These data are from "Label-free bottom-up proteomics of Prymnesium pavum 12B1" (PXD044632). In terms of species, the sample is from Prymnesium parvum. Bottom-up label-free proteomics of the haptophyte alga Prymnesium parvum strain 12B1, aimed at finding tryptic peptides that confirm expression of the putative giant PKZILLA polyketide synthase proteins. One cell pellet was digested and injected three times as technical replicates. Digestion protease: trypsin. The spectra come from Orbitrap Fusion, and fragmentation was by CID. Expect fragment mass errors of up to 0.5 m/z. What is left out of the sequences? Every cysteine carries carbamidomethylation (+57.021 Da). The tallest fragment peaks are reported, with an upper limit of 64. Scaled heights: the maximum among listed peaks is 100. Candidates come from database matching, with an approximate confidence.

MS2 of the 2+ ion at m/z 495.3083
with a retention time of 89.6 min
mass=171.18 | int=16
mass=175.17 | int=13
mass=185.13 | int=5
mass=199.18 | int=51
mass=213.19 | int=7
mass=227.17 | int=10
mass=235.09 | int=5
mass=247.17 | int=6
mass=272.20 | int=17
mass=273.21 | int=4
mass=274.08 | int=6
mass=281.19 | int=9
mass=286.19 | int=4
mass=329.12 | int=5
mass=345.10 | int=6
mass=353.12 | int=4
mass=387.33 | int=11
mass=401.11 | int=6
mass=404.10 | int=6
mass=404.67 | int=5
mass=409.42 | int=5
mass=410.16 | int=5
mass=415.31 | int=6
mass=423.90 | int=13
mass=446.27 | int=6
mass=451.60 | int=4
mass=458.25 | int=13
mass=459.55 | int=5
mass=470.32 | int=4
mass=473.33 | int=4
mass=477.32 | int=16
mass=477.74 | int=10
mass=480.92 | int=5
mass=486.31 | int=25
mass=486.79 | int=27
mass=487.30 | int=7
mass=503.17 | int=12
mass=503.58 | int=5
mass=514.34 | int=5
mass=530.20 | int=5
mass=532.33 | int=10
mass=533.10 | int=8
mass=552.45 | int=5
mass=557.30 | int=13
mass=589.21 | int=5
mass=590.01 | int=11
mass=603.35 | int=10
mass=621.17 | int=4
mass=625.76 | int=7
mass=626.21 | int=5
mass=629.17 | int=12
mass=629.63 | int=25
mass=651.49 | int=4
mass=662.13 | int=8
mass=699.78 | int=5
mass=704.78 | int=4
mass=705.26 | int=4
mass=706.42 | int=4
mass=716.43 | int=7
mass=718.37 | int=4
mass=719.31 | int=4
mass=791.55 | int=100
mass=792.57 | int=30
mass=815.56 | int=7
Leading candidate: VVSFVALVR
Confidence: confident, 99%
Formula: C47H80N12O11 | Mass error: -5.0 ppm | Intensity explained: 48% | Backbone bonds with an ion: 7 of 8 | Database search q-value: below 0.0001 | From protein: SSD domain-containing protein (AB1Y20_022003, A0AB34JIC5) | Residues: 325-333 | Neutral mass: 988.602 Da | Order not shown by the fragments: none
Assignments: {"a2": 171.18, "y1": 175.17, "b2": 199.18, "b3": 286.19, "y3": 387.33, "b4-H2O": 415.31, "y4": 458.25, "p-H2O^2": 486.31, "b5-H2O": 514.34, "b5": 532.33, "y5": 557.30, "b6": 603.35, "b7": 716.43, "y7": 791.55, "y7 M+1": 792.57, "b8": 815.56}